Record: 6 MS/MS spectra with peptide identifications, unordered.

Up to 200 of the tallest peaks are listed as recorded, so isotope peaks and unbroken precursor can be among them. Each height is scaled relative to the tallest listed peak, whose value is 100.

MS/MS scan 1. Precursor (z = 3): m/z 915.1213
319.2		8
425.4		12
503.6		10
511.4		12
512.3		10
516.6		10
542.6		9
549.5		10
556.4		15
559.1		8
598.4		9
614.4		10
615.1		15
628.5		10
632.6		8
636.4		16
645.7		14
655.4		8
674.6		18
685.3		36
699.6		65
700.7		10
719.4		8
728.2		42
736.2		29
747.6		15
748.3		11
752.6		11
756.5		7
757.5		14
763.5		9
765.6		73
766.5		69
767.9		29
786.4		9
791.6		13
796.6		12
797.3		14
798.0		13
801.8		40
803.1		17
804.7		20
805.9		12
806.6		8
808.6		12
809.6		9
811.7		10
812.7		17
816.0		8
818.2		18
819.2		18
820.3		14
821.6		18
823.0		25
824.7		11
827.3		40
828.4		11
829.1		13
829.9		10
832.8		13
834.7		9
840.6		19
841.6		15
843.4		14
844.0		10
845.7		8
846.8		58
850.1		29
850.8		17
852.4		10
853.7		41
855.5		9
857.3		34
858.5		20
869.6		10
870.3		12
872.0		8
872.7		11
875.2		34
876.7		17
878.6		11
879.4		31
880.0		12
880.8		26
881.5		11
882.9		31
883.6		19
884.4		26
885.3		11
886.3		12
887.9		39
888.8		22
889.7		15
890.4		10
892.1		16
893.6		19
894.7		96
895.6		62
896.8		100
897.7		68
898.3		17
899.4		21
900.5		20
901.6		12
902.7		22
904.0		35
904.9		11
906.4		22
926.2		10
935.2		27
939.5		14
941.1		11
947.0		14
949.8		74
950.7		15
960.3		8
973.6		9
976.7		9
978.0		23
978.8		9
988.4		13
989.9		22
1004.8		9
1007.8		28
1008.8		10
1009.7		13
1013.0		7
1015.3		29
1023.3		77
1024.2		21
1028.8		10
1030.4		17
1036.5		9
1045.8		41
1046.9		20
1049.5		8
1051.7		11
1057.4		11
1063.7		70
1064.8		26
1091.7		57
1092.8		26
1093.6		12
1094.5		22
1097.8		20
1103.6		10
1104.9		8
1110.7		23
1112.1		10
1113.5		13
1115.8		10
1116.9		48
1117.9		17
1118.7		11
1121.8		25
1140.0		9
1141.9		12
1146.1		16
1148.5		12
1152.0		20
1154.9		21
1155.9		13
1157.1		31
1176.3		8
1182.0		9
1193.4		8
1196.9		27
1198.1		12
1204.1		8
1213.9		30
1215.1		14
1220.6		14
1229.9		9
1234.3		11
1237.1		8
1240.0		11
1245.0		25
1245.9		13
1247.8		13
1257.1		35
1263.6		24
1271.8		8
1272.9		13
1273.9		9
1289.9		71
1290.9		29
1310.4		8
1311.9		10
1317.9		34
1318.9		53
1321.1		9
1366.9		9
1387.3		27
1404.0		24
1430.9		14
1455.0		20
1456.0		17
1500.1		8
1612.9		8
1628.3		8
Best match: DIAFHEYTNPTPIQAQAM[+15.9949]PVALSGR (good, 90%)
Ions assigned:
| m/z | ion |
|---|---|
| 503.6 | y5 |
| 559.1 | y11^2+ |
| 699.6 | y7 |
| 700.7 | y7 M+1 |
| 728.2 | y14^2+ |
| 827.3 | y16^2+ |
| 846.8 | y8 |
| 850.1 | b15^2+ |
| 876.7 | b7 |
| 884.4 | y17^2+ |
| 949.8 | b17^2+ |
| 1023.3 | b18^2+ |
| 1045.8 | y10 |
| 1046.9 | y10 M+1 |
| 1091.7 | b9 |
| 1092.8 | b9 M+1 |
| 1116.9 | y11 |
| 1117.9 | y11 M+1 |
| 1245.0 | y12 |
| 1245.9 | y12 M+1 |
| 1257.1 | b23^2+ |
| 1289.9 | b11 |
| 1290.9 | b11 M+1 |
| 1455.0 | y14 |
| 1456.0 | y14 M+1 |

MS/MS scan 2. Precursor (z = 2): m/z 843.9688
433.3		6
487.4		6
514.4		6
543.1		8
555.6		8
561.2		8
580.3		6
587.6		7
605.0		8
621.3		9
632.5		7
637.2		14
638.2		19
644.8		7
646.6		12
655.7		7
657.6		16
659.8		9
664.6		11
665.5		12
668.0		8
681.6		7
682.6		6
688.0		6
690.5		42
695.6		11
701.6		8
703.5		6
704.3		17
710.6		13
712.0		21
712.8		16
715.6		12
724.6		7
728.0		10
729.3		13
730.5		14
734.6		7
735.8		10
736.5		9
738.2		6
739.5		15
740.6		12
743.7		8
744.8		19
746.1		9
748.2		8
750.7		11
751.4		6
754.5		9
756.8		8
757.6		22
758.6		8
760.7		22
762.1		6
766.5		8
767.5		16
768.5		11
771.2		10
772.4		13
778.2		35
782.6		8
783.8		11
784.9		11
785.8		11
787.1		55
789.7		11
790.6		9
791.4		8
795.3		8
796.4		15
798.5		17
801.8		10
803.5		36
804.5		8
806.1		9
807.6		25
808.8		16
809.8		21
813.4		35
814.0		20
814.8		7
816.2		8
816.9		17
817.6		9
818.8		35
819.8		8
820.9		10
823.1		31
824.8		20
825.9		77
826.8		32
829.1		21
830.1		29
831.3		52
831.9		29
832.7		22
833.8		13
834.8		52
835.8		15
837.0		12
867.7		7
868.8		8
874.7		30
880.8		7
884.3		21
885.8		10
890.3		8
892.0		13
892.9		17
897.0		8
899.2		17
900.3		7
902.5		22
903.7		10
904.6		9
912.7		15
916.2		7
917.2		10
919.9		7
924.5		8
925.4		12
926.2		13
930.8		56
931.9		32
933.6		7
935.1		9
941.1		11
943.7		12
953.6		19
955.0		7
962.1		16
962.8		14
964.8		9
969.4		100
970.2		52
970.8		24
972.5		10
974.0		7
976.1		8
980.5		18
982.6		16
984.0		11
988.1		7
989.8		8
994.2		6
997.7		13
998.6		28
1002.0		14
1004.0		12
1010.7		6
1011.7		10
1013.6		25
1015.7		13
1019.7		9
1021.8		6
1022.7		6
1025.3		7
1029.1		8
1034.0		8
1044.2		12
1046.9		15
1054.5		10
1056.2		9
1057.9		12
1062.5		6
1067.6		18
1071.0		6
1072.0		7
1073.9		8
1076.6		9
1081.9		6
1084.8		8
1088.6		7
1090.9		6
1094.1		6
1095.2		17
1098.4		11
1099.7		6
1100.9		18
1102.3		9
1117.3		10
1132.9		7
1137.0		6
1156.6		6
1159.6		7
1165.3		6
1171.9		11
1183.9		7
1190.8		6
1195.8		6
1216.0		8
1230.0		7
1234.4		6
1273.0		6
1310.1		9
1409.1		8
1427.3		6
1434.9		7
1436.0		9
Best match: DLGETAGLVSSLLAVGGK (good, 90%)
Ions assigned:
| m/z | ion |
|---|---|
| 587.6 | b6 |
| 657.6 | y7 |
| 739.5 | b8-H2O |
| 744.8 | y8 |
| 757.6 | b8 |
| 758.6 | b8 M+1 |
| 834.8 | p-H2O^2+ |
| 930.8 | y10 |
| 931.9 | y10 M+1 |
| 943.7 | b10 |
| 1100.9 | y12 |
| 1171.9 | y13 |
| 1273.0 | y14 |

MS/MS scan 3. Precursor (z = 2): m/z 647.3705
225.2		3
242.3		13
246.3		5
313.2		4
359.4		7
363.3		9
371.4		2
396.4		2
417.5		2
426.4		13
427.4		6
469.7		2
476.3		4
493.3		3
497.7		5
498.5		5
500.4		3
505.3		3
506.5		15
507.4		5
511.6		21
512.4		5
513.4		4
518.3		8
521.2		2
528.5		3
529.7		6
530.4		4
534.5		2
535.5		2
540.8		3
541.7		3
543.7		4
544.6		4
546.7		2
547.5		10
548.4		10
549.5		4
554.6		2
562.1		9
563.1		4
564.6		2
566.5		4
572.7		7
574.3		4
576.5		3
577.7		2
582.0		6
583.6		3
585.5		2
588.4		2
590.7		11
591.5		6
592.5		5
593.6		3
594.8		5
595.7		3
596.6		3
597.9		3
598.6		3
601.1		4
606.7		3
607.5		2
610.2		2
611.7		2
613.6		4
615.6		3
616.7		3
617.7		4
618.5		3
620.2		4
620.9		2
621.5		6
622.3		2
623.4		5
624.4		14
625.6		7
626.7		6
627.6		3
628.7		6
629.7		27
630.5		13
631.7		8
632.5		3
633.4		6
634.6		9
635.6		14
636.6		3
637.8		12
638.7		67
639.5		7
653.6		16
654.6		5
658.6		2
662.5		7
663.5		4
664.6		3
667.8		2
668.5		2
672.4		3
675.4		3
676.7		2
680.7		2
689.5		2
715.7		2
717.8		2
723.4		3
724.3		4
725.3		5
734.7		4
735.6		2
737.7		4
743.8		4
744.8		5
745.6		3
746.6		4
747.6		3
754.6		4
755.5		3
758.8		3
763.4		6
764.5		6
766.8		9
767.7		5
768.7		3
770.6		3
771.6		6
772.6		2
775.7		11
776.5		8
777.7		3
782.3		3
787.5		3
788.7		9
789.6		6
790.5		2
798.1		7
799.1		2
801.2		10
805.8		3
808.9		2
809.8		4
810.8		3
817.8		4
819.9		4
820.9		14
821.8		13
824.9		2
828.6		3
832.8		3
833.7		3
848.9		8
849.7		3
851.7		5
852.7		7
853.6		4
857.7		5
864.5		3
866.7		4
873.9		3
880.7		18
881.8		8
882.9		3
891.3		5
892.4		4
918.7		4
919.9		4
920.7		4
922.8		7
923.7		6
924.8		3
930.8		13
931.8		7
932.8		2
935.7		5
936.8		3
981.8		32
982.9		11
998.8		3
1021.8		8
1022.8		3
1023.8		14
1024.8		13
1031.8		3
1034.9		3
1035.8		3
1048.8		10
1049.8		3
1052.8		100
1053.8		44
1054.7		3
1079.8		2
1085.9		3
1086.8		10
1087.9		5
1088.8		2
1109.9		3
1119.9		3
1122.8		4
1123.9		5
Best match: LQATNLFFIAR (firm, 99%)
Ions assigned:
| m/z | ion |
|---|---|
| 242.3 | b2 |
| 359.4 | y3 |
| 396.4 | b4-H2O |
| 506.5 | y4 |
| 507.4 | y4 M+1 |
| 528.5 | b5 |
| 635.6 | y5-H2O |
| 638.7 | p-H2O^2+ |
| 653.6 | y5 |
| 654.6 | y5 M+1 |
| 766.8 | y6 |
| 767.7 | y6 M+1 |
| 770.6 | b7-H2O |
| 771.6 | b7-NH3 |
| 772.6 | b7-NH3 M+1 |
| 788.7 | b7 |
| 789.6 | b7 M+1 |
| 880.7 | y7 |
| 881.8 | y7 M+1 |
| 935.7 | b8 |
| 936.8 | b8 M+1 |
| 981.8 | y8 |
| 982.9 | y8 M+1 |
| 1031.8 | b9-NH3 |
| 1048.8 | b9 |
| 1049.8 | b9 M+1 |
| 1052.8 | y9 |
| 1053.8 | y9 M+1 |
| 1119.9 | b10 |

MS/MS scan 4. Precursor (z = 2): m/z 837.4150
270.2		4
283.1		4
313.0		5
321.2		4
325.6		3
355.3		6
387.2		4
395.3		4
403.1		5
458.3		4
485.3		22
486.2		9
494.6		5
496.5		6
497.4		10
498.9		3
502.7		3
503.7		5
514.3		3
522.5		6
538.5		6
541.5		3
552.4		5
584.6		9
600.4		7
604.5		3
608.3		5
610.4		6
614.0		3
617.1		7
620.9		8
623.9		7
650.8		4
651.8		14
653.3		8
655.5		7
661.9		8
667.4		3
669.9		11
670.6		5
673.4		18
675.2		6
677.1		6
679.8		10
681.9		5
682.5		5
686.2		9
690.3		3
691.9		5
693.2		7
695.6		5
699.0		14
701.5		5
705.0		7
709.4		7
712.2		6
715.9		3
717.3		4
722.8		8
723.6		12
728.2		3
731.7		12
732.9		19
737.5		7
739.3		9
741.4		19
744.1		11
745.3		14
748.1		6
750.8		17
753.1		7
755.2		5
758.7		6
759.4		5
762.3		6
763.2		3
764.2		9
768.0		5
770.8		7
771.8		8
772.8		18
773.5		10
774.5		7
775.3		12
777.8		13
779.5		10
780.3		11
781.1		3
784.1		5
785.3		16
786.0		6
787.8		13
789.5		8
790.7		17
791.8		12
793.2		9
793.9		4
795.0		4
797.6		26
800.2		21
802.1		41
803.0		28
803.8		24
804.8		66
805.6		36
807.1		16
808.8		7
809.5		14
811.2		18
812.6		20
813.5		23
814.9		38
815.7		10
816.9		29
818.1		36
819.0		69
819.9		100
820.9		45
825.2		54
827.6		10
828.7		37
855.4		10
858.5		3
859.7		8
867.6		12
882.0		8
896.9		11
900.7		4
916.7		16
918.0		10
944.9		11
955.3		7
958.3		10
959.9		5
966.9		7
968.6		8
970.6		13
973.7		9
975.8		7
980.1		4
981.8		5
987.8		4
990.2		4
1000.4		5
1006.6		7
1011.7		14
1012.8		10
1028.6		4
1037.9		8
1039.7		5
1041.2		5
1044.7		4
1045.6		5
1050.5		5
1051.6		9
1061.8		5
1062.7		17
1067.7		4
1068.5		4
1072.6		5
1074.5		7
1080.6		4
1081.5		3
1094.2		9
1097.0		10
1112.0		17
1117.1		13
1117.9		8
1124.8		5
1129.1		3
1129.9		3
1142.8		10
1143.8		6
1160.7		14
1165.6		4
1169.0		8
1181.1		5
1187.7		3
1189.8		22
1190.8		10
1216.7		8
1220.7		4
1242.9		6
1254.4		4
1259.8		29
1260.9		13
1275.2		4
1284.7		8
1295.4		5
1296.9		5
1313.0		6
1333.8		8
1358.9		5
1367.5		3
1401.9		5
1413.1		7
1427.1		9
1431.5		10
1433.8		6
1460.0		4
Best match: ITTVVDEGSATDPGSPK (good, 90%)
Ions assigned:
| m/z | ion |
|---|---|
| 485.3 | y5 |
| 486.2 | y5 M+1 |
| 496.5 | b5-H2O |
| 600.4 | y6 |
| 701.5 | y7 |
| 758.7 | b7 |
| 772.8 | y8 |
| 797.6 | b8-H2O |
| 828.7 | p-H2O^2+ |
| 859.7 | y9 |
| 916.7 | y10 |
| 973.7 | b10 |
| 1045.6 | y11 |
| 1160.7 | y12 |
| 1189.8 | b12 |
| 1190.8 | b12 M+1 |
| 1259.8 | y13 |
| 1260.9 | y13 M+1 |
| 1358.9 | y14 |

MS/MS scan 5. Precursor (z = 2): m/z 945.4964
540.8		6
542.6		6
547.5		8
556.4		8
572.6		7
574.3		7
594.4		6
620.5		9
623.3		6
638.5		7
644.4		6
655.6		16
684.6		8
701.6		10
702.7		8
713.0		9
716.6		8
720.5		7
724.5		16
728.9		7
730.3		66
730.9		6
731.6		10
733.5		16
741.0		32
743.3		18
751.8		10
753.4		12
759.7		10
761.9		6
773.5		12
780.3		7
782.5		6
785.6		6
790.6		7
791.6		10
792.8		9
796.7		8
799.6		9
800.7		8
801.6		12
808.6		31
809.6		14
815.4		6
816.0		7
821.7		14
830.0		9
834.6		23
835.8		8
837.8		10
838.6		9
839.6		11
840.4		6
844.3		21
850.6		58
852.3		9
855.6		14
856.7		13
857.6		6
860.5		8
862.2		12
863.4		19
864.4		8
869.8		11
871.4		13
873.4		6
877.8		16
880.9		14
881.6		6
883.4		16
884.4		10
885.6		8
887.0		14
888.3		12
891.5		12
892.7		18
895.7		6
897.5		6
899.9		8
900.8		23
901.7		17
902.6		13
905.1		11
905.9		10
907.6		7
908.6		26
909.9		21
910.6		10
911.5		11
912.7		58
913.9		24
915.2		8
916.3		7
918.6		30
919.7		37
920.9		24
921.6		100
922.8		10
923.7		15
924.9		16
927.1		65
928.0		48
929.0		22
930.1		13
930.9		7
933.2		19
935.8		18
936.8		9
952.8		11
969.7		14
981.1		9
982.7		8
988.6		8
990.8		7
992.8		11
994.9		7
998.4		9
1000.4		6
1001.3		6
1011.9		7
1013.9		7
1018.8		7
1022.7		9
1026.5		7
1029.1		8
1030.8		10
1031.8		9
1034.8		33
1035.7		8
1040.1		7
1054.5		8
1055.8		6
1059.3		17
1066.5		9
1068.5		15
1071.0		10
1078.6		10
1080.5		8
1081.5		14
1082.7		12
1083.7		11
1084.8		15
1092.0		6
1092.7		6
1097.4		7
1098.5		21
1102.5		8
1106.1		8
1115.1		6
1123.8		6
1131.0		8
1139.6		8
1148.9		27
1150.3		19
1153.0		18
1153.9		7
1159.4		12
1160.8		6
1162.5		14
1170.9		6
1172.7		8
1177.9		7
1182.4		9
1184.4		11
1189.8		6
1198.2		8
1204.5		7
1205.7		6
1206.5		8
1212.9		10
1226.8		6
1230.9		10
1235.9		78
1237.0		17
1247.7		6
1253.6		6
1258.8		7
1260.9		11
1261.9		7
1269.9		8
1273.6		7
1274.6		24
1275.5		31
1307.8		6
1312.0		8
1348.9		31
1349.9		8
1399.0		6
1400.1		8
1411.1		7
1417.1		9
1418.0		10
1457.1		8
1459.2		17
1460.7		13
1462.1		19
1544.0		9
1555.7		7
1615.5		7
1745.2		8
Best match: VNSQLISNISTDALSAEK (firm, 99%)
Ions assigned:
| m/z | ion |
|---|---|
| 542.6 | b5 |
| 547.5 | y5 |
| 638.5 | b6-NH3 |
| 655.6 | b6 |
| 716.6 | y7-NH3 |
| 724.5 | b7-H2O |
| 731.6 | y14^2+ |
| 733.5 | y7 |
| 834.6 | y8 |
| 838.6 | b8-H2O |
| 839.6 | b8-NH3 |
| 840.4 | b8-NH3 M+1 |
| 921.6 | y9 |
| 922.8 | y9 M+1 |
| 969.7 | b9 |
| 1034.8 | y10 |
| 1035.7 | y10 M+1 |
| 1148.9 | y11 |
| 1235.9 | y12 |
| 1237.0 | y12 M+1 |
| 1348.9 | y13 |
| 1349.9 | y13 M+1 |
| 1457.1 | b14 |
| 1462.1 | y14 |
| 1544.0 | b15 |

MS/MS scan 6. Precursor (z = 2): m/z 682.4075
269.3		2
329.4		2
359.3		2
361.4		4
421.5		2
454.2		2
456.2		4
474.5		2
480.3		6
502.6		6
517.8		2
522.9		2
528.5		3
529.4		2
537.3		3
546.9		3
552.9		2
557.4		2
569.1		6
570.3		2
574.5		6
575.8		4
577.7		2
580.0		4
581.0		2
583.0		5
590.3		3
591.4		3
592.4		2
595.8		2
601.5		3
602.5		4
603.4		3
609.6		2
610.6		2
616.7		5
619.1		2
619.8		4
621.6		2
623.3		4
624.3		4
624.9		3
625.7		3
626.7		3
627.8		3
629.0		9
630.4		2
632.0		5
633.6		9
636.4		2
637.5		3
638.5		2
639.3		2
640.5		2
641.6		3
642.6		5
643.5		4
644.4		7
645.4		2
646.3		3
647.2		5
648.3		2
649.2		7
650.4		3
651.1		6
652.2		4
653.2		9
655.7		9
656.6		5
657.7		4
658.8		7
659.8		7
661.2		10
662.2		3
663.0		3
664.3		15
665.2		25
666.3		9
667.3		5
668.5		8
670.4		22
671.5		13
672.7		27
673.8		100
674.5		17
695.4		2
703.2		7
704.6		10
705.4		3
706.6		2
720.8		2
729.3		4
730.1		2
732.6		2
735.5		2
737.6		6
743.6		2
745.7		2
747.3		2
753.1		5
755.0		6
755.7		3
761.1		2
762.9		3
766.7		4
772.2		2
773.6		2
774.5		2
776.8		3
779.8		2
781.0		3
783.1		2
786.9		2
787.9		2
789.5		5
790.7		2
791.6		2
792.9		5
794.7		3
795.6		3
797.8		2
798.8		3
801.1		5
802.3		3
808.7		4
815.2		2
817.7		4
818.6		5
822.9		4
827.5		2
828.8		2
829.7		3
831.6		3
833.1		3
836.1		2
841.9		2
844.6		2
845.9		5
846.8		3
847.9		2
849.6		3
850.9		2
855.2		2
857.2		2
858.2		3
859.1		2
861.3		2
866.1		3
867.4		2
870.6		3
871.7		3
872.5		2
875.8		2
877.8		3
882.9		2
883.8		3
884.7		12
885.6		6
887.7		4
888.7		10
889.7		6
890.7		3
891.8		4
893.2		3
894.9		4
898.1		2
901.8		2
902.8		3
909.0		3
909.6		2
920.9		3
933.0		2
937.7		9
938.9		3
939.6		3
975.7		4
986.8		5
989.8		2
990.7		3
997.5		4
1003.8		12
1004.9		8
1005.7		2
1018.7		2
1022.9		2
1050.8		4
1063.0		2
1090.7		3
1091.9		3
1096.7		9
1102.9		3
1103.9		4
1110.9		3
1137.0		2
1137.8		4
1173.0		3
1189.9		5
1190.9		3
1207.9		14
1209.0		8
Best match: RPLLPPSIEVSR (good, 95%)
Ions assigned:
| m/z | ion |
|---|---|
| 361.4 | y3 |
| 673.8 | p-H2O^2+ |
| 884.7 | y8 |
| 885.6 | y8 M+1 |
| 1003.8 | b9 |
| 1004.9 | b9 M+1 |
| 1207.9 | y11 |
| 1209.0 | y11 M+1 |

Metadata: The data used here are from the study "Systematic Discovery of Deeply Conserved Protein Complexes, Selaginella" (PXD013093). The biological source of the sample is Selaginella moellendorffii. The proteins were cleaved with trypsin. The data come from Orbitrap Fusion Lumos. The fragment scans are low resolution (about ±0.5 m/z).